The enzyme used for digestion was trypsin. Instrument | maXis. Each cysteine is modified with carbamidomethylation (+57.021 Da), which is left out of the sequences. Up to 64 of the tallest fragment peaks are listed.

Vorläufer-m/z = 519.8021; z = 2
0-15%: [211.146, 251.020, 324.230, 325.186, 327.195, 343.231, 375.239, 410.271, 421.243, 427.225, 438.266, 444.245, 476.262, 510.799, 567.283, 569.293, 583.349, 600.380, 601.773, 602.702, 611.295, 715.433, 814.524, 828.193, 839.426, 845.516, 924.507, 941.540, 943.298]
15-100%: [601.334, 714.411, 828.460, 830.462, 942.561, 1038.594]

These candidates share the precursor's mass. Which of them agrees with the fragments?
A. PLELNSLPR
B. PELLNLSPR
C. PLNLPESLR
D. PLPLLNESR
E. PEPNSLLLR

Option C.

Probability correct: 99%
Matched peaks: y3 = 375.239; y5 = 601.334; y6 = 714.411; y7 = 828.460; y8 = 941.540; b2 = 211.146; b3 = 325.186; b4 = 438.266; y8-NH3 = 924.507; b4-NH3 = 421.243; p-H2O++ = 510.799; p = 1038.594